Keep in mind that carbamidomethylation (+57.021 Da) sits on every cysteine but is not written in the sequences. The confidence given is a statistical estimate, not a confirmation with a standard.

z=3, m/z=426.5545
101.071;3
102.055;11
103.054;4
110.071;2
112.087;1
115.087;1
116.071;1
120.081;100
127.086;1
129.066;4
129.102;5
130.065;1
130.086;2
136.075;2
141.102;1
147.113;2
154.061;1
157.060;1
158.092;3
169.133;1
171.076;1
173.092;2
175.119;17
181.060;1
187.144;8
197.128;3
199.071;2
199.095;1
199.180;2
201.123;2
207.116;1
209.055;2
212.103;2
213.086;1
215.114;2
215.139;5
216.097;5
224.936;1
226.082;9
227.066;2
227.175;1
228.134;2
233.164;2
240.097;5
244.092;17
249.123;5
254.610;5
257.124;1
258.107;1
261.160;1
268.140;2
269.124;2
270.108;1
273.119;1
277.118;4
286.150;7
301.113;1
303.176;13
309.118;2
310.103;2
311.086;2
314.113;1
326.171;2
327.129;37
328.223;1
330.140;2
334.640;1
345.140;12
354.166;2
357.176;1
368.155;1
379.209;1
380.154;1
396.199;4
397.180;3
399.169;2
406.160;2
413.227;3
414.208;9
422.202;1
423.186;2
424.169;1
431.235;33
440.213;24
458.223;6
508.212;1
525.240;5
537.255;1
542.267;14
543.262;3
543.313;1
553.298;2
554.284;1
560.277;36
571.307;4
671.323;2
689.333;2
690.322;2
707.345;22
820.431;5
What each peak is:
mz,ion
120.081,imm. F
327.129,b3-H2O
560.277,y4
431.235,y3
440.213,b4-H2O
707.345,y5
175.119,y1
244.092,b2
542.267,y4-H2O
303.176,y2
345.140,b3
102.055,imm. E
414.208,y3-NH3
226.082,b2-H2O
187.144,int TI-CO
286.150,y2-NH3
458.223,b4
215.139,int TI
820.431,y6
240.097,int EQ-H2O
216.097,a2
249.123,int FE-CO
571.307,b5
277.118,int FE
197.128,int TI-H2O
101.071,imm. Q
158.092,y1-NH3
413.227,y3-H2O
199.180,int IL-CO
690.322,y5-NH3
233.164,int LF-CO
227.066,b2-NH3
553.298,b5-H2O
689.333,y5-H2O
328.223,int TIL
543.313,a5
257.124,int QQ
112.087,imm. R-NH3
261.160,int LF
554.284,b5-NH3
258.107,int EQ
227.175,int IL
Rank 1: NETILFEQQR
Reliability: 0.99
Not ruled out: none
Mods: none
Chemical formula: C55H88N16O19
Precursor error: +0.4 ppm
Intensity explained: 80%
Backbone bonds with an ion: 8 of 9
Measured neutral mass: 1276.642 Da

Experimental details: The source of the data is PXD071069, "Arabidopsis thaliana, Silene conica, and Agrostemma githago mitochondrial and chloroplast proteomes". The study asks how loss of mitochondrial tRNA and ribosomal protein genes has reshaped the mitochondrial translation machinery, by comparing proteomes of purified mitochondria, purified chloroplasts and total leaf tissue across flowering plants with different mitochondrial gene content. Two biological replicates were taken per species and sample type. This subset holds the Arabidopsis thaliana purified chloroplast replicates. The protein sample was treated with trypsin for digestion. Mass spectrometer: Q Exactive HF. Fragmentation method: HCD.